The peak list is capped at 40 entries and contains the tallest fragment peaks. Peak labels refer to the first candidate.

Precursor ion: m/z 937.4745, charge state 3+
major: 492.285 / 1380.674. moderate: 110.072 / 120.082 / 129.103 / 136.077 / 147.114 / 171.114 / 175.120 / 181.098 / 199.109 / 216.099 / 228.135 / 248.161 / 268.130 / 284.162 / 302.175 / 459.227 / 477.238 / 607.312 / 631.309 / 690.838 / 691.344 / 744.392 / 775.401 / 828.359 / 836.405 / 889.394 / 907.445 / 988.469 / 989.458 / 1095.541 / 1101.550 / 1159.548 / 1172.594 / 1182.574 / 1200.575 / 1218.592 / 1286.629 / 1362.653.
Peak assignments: y1 (147.11), y2 (248.16), y4 (492.29), y5 (607.31), y8 (907.45), y10 (1095.54), y11 (1182.57), y13 (1380.67), y13^2+ (690.84), b3 (302.18), b12 (1218.59), y1-H2O (129.10), y13-H2O (1362.65), b3-H2O (284.16), b12-H2O (1200.58), internal-PT-CO (171.11), internal-PT-H2O (181.10), internal-PT (199.11), internal-NT (216.10), internal-IN (228.14), imm. F (120.08), y13^2+ M+1 (691.34)
Candidate sequences:
1) STLINTLC[Carbamidomethyl]GGNSIVPTSSTATQDPFTK (90%)
Error: +7.6 ppm
Matched intensity: 58%
Cleavages seen: 10 of 26
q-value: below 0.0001
Protein's organism: Candida albicans
Measured neutral mass: 2809.402 Da

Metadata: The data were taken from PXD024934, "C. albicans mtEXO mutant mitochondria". The specimen is from Candida albicans. Sample conditions: material: isolated mitochondria; extract: FASP trypsin digest. The digest was prepared with trypsin. The peptide ions were fragmented by HCD; the mass spectrometer was LTQ Orbitrap Elite.